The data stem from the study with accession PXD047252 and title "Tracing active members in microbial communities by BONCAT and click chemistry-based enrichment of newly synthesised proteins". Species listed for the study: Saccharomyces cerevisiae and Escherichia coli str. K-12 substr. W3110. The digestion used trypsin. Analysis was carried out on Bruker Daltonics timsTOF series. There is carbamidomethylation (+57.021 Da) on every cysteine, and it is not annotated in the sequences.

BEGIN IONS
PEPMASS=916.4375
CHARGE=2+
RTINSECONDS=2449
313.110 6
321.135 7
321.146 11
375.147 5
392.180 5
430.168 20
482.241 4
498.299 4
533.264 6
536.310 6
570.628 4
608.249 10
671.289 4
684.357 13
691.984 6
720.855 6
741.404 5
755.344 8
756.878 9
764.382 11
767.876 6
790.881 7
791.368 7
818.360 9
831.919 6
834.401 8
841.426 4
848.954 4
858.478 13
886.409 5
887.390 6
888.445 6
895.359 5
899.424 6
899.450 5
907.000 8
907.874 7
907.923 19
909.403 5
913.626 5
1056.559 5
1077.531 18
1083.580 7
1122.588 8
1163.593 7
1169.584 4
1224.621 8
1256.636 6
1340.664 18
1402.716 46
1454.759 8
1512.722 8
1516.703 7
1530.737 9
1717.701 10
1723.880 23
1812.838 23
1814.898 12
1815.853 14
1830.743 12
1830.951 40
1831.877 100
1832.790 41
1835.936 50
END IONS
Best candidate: DWQPEVKLDLDTASSQ
How sure: 60%
Annotation: y3+ (321.14); y4+ (392.18); y6+ (608.25); y10+ (1077.53); y13+ (1402.72); y14+ (1530.74); b3+ (430.17); b6+ (755.34); b10+ (1224.62); b12++ (720.86); y4-NH3+ (375.15); y8-H2O+ (818.36); y14-H2O++ (756.88); b14-H2O++ (790.88); b14-NH3++ (791.37); b15-H2O++ (834.40); precursor-NH3++ (907.92)